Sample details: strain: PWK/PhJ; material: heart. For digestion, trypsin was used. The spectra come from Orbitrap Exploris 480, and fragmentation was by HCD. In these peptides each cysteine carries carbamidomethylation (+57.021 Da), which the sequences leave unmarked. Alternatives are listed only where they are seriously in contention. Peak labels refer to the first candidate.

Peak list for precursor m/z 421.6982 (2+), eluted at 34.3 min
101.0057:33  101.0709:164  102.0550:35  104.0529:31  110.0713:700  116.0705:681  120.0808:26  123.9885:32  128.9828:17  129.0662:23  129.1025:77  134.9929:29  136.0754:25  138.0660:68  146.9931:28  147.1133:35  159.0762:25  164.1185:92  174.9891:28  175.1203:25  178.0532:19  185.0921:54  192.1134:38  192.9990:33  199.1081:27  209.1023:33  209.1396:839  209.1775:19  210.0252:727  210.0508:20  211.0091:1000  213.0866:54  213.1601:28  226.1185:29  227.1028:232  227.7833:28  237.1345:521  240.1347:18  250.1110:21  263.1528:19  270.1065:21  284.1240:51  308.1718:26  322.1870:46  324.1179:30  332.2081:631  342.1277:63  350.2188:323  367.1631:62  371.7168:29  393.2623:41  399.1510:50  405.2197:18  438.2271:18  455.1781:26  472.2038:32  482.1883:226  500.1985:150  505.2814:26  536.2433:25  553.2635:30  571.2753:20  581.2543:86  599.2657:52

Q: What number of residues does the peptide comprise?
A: 8 residues long.

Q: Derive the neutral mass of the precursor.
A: Using (m/z − 1.00728) × 2, the mass is 841.382 Da.

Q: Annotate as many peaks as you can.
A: 116.0705 -> y1 | 213.0866 -> b2 | 342.1277 -> b3 | 399.1510 -> b4 | 500.1985 -> b5 | 599.2657 -> b6 | 226.1185 -> y2-18 | 227.1028 -> y2-17 | 324.1179 -> b3-18 | 482.1883 -> b5-18 | 581.2543 -> b6-18 | 185.0921 -> a2 | 472.2038 -> a5 | 571.2753 -> a6 | 284.1240 -> internal PEG | 101.0709 -> imm(Q) | 102.0550 -> imm(E)

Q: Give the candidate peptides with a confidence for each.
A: DPEGTVQP (99%)

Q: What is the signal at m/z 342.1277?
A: The ion observed at m/z 342.1277 is b3. It represents the first 3 residues (DPE), charge 1+.

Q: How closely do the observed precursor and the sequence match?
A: m/z calculated: 421.6982. Resulting error: +0.1 ppm.